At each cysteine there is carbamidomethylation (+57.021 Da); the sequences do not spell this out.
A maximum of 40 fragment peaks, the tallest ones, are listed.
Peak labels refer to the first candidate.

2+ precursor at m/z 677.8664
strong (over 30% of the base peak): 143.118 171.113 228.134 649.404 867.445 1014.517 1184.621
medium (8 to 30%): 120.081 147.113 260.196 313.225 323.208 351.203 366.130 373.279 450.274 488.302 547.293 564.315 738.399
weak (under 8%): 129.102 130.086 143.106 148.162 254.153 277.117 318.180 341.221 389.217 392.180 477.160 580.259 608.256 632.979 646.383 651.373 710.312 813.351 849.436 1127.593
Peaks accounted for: 120.081 imm F; 129.102 y1-H2O+; 130.086 y1-NH3+; 143.118 a2+; 147.113 y1+; 171.113 b2+; 228.134 b3+; 260.196 y2+; 277.117 internal-FE; 313.225 a4+; 318.180 internal-GLF; 323.208 b4-H2O+; 341.221 b4+; 366.130 internal-SYD; 373.279 y3+; 392.180 internal-YDL; 488.302 y4+; 651.373 y5+; 738.399 y6+; 849.436 y7-H2O+; 867.445 y7+; 1014.517 y8+; 1127.593 y9+; 1184.621 y10+
ID: AVGLFESYDLLK (0.99)
Mods: none | Formula: C64H99N13O19 | Mass error: +0.2 ppm

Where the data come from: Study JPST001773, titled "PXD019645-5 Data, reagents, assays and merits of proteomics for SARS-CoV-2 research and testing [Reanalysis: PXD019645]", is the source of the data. Cell lysate digested and fractionated offline (about 48 fractions); fractions analysed by LC-MS/MS on an Orbitrap Fusion Lumos, processed with MaxQuant. Protease for the digest: trypsin. The instrument used was Orbitrap Fusion Lumos.